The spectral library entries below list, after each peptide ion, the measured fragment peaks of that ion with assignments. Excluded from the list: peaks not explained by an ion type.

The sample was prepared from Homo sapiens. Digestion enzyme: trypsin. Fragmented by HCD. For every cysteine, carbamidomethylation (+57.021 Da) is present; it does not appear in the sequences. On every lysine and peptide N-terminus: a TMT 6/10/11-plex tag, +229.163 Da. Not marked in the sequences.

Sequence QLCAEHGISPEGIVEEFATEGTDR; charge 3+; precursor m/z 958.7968
(513.256,1.000) b7 2+
(831.424,0.875) b5
(484.746,0.675) b6 2+
(110.071,0.646) imm. H
(1649.768,0.320) y15
(1253.568,0.307) y11
(604.310,0.255) b9-H2O 2+
(120.081,0.233) imm. F
(175.119,0.229) y1
(1154.498,0.227) y10
(702.382,0.217) b4
(613.315,0.182) b9 2+
(1423.673,0.178) y13
(631.346,0.166) b3
(754.872,0.162) b12 2+
(1736.798,0.154) y16
(230.170,0.152) tag ion
(803.432,0.147) a5
(448.216,0.143) y4
(284.125,0.139) internal-PEG
(896.410,0.134) y8
(968.483,0.127) b6
(569.799,0.121) b8 2+
(195.088,0.113) internal-HG
(1138.595,0.099) b8
(749.341,0.093) y7
(227.103,0.085) internal-PE
(471.313,0.081) b2
(358.230,0.080) b1
(1552.712,0.072) y14
(1225.622,0.070) b9
(133.043,0.065) imm. C(cam)
(678.308,0.063) y6
(726.365,0.062) b11 2+
(1207.609,0.062) b9-H2O
(1110.594,0.056) a8
(199.108,0.055) internal-PE-CO
(940.483,0.054) a6
(674.383,0.050) a4
(1906.898,0.049) y18
(1366.645,0.049) y12
(397.208,0.048) internal-PEGI
(371.156,0.046) internal-SPEG
(185.092,0.045) internal-SP
(1534.707,0.041) y14-H2O
Confidence: very strong, 99%

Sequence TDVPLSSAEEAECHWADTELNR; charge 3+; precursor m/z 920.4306
(545.314,1.000) b3
(110.071,0.944) imm. H
(446.245,0.926) b2
(1004.480,0.622) y8
(818.399,0.546) y7
(632.336,0.519) y5
(230.170,0.429) tag ion
(755.451,0.427) b5
(175.119,0.321) y1
(842.481,0.205) b6
(1129.599,0.193) b9
(911.502,0.191) b7-H2O
(1141.536,0.180) y9
(1258.642,0.180) b10
(747.365,0.180) y6
(201.087,0.165) internal-AE
(1301.567,0.161) y10
(133.043,0.157) imm. C(cam)
(1000.549,0.155) b8
(298.096,0.152) internal-CH
(929.511,0.148) b7
(183.149,0.143) internal-PL-CO
(402.246,0.136) y3
(517.319,0.128) a3
(1430.616,0.118) y11
(272.135,0.107) y2-NH3
(211.144,0.106) internal-PL
(1458.707,0.099) b12
(642.366,0.097) b4
(270.103,0.094) internal-CH-CO
(159.092,0.094) imm. W
(259.092,0.093) internal-EE
(1330.677,0.090) b11 isotope
(1502.650,0.087) y12 isotope
(1329.671,0.084) b11
(571.274,0.081) y9 2+
(1501.647,0.081) y12
(331.217,0.081) b1
(289.162,0.080) y2
(824.471,0.078) b6-H2O
(288.119,0.070) internal-SAE
Confidence: very strong, 99%

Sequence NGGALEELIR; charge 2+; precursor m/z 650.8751
(175.119,1.000) y1
(900.460,0.851) b7
(230.170,0.668) tag ion
(771.419,0.514) b6
(642.374,0.447) b5
(529.293,0.355) b4
(401.287,0.274) y3
(1013.544,0.267) b8
(530.330,0.250) y4
(957.538,0.226) y9
(271.177,0.172) y2-NH3
(344.213,0.170) b1
(158.092,0.164) y1-NH3
(872.468,0.148) a7
(231.097,0.108) internal-EE-CO
(985.547,0.107) a8
(243.133,0.099) internal-LE
(316.217,0.090) a1
(501.297,0.089) a4
(288.202,0.088) y2
(242.150,0.083) internal-GAL
(241.081,0.077) internal-EE-H2O
(372.175,0.076) internal-LEE
(458.254,0.068) b3
(843.500,0.067) y7
(259.092,0.066) internal-EE
(743.420,0.065) a6
(215.138,0.062) internal-LE-CO
Confidence: very strong, 99%